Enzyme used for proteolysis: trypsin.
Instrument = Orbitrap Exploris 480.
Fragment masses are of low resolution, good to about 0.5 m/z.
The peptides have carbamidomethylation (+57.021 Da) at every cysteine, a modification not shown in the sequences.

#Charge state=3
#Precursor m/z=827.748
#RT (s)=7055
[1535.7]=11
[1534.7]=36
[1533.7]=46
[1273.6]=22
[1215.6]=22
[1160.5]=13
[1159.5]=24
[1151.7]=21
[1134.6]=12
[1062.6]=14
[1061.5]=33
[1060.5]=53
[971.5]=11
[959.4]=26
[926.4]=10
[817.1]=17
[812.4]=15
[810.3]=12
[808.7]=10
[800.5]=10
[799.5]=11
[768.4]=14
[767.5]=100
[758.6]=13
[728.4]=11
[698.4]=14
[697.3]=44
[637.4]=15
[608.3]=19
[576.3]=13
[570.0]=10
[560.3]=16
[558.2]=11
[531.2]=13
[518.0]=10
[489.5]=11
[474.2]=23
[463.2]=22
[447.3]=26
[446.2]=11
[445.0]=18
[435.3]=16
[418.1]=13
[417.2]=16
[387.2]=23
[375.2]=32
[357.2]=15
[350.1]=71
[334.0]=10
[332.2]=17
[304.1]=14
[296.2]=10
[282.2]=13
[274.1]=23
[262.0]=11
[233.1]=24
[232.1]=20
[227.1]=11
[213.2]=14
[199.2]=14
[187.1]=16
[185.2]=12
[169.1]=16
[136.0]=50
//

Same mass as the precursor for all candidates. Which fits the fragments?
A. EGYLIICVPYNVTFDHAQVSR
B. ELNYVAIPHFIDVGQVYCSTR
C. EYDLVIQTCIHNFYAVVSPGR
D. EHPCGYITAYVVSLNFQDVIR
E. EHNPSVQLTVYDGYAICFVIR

Pick A, EGYLIICVPYNVTFDHAQVSR. Count the b and y ions that match: 18 for A, 3 for B, 2 for C, 3 for D and 3 for E.

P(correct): 0.99
Annotation: 767.5 = y13(2+), 350.1 = b3, 1060.5 = y9, 136.0 = imm Y, 1533.7 = y13, 697.3 = y6, 1534.7 = y13 isotope, 1061.5 = y9 isotope, 959.4 = y8, 1159.5 = y10, 387.2 = y10(3+), 463.2 = b4, 1273.6 = y11, 332.2 = b3-H2O, 817.1 = y14(2+), 187.1 = b2, 560.3 = y5, 169.1 = b2-H2O, 812.4 = y7, 637.4 = y11(2+), 698.4 = y6 isotope, 1160.5 = y10 isotope, 576.3 = b5, 558.2 = b5-H2O, 262.0 = y2